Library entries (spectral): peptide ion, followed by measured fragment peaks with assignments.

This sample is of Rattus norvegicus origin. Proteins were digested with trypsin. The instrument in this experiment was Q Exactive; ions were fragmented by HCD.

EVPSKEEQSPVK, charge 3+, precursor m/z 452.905
	147.112 ... 23 y1
	155.117 ... 3
	156.101 ... 11
	157.096 ... 12 PS-CO internal
	157.106 ... 1
	169.096 ... 1
	169.133 ... 6 VP-CO internal
	173.090 ... 1
	174.087 ... 3
	175.119 ... 3
	183.095 ... 2
	183.112 ... 81
	184.071 ... 1
	184.829 ... 1
	185.091 ... 10 PS internal
	185.164 ... 5
	197.128 ... 3 VP internal
	198.122 ... 2 SK-H2O internal
	201.103 ... 3
	201.122 ... 100 a2
	202.082 ... 6
	202.141 ... 1
	211.106 ... 11 b2-H2O
	213.613 ... 2
	215.141 ... 1
	216.132 ... 14 SK internal
	219.108 ... 1
	227.120 ... 1
	229.117 ... 9 b2
	240.098 ... 1
	244.165 ... 2
	246.180 ... 6 y2
	247.106 ... 3
	253.091 ... 1
	265.115 ... 1
	286.137 ... 1
	287.145 ... 1
	289.158 ... 2
	294.651 ... 1
	295.176 ... 2 PSK-H2O internal
	313.185 ... 6 PSK internal
	322.114 ... 2
	323.207 ... 2
	343.231 ... 24 y3
	362.174 ... 1
	370.862 ... 3
	371.193 ... 8
	376.167 ... 2
	376.866 ... 54 y10+++
	384.676 ... 3
	394.182 ... 1
	396.183 ... 5
	398.693 ... 2
	424.216 ... 3
	426.218 ... 11
	430.264 ... 19 y4
	433.203 ... 6
	433.699 ... 3
	442.214 ... 10
	443.231 ... 2
	444.695 ... 2
	464.241 ... 3 y8-NH3++
	472.754 ... 22 y8++
	507.264 ... 6 y9-H2O++
	508.260 ... 2
	516.269 ... 42 y9++
	521.267 ... 2
	531.731 ... 2
	541.294 ... 3 b5
	553.257 ... 5
	555.789 ... 7 y10-H2O++
	556.288 ... 10 y10-NH3++
	558.323 ... 9 y5
	564.795 ... 69 y10++
	571.269 ... 3 PSKEE internal
	573.285 ... 18
	584.268 ... 2
	602.267 ... 5
	626.285 ... 3
	643.365 ... 2
	669.354 ... 3 y6-H2O
	670.347 ... 2
	687.367 ... 17 y6
	693.337 ... 8
	704.326 ... 8
	723.340 ... 15
	724.334 ... 4
	768.348 ... 5
	769.331 ... 2
	786.363 ... 10
	798.396 ... 10 y7-H2O
	799.389 ... 7 b7
	816.404 ... 43 y7
	885.412 ... 2
	944.505 ... 17 y8
	945.495 ... 9
	982.476 ... 3
	1013.520 ... 2 y9-H2O
	1021.342 ... 2
	1031.533 ... 25 y9
Confidence in the match: 99%

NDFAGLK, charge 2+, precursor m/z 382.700
	143.045 ... 3
	147.112 ... 68 y1
	158.092 ... 5
	159.080 ... 3
	159.091 ... 34
	169.133 ... 6
	170.060 ... 13
	173.128 ... 13
	175.118 ... 33
	177.102 ... 4
	184.071 ... 6
	185.055 ... 4
	187.086 ... 24
	187.143 ... 11
	197.128 ... 4
	199.107 ... 4
	201.122 ... 6
	202.082 ... 6 a2
	204.134 ... 4
	213.138 ... 13
	215.138 ... 15
	216.134 ... 13
	219.079 ... 6
	219.112 ... 5
	227.102 ... 6
	230.076 ... 6 b2
	233.128 ... 4
	233.164 ... 11
	234.144 ... 58
	235.142 ... 23
	240.134 ... 4
	241.133 ... 13
	244.165 ... 35
	245.092 ... 5
	245.131 ... 4
	246.155 ... 4
	247.074 ... 7
	258.159 ... 63
	260.196 ... 16 y2
	263.141 ... 3
	273.086 ... 24
	275.207 ... 11
	276.132 ... 6
	276.181 ... 4
	283.142 ... 3
	285.086 ... 5
	285.132 ... 3
	286.154 ... 31
	288.202 ... 5
	290.674 ... 4
	297.085 ... 4
	299.682 ... 6
	301.081 ... 15
	302.112 ... 30
	304.176 ... 21
	314.111 ... 4
	315.097 ... 5
	317.217 ... 44 y3
	318.106 ... 4
	324.153 ... 4
	334.105 ... 4
	336.202 ... 5
	341.181 ... 4
	342.641 ... 3
	343.090 ... 16
	346.172 ... 4
	347.174 ... 5
	355.198 ... 5
	358.209 ... 4
	365.184 ... 53
	365.673 ... 5
	366.175 ... 11
	370.151 ... 5
	385.221 ... 4
	388.254 ... 61 y4
	391.160 ... 4
	409.217 ... 3
	414.181 ... 4
	421.220 ... 11
	432.253 ... 3
	452.250 ... 12
	469.218 ... 4
	470.260 ... 6
	471.150 ... 5
	480.209 ... 74
	480.271 ... 4
	501.302 ... 23
	503.251 ... 5
	505.274 ... 14
	535.319 ... 26 y5
	584.278 ... 5
	598.353 ... 49
	598.498 ... 4
	599.248 ... 3
	605.364 ... 4
	611.811 ... 3
	649.268 ... 5
	650.345 ... 15 y6
	666.290 ... 100
	761.417 ... 15
Confidence in the match: 99%